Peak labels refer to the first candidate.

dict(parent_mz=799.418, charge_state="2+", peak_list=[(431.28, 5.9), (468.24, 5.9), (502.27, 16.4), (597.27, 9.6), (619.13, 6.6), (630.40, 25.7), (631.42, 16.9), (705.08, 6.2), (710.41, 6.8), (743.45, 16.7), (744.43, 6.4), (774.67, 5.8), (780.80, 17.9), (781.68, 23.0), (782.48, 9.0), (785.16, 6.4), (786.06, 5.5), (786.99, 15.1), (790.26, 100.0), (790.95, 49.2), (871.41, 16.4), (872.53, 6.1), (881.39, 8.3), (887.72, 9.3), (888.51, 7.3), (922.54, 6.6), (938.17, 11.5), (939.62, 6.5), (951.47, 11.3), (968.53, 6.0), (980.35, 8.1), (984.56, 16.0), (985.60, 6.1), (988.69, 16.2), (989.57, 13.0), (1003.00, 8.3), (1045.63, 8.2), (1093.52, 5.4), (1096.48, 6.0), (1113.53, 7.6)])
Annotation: 431.28 y3 +QQR, 502.27 y4 +A, 630.40 y5 +Q, 743.45 y6 +I, 871.41 y7 +Q, 984.56 y8 +L, 1113.53 y9 +E, 968.53 b8, 468.24 b4-NH3, 597.27 b5-NH3, 710.41 b6-NH3, 951.47 b8-NH3, 790.26 precursor-H2O++, 744.43 y6 13C, 872.53 y7 13C, 985.60 y8 13C
Call: QQDLELQIQAQQR
Probability correct: 99%
Alternatives: none in contention
PTMs: none | Calculated monoisotopic mass: 1596.8220 Da | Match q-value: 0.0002 | Source protein: Uncharacterized protein (CGI_10007697, K1P7Q3) | Species: Magallana gigas | Precursor neutral mass: 1596.821 Da

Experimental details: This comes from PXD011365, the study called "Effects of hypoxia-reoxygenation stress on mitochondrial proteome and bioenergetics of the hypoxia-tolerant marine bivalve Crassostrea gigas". Derived from Magallana gigas. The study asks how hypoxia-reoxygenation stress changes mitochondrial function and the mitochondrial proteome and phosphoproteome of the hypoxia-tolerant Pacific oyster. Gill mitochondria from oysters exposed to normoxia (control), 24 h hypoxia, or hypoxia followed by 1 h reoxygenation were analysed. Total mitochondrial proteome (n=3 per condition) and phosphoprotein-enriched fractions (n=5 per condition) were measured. Recorded for this sample: material: gill mitochondria; extract: phosphoprotein-enriched mitochondrial proteins. The proteins had been digested by trypsin. Fragment masses are of low resolution, good to about 0.5 m/z.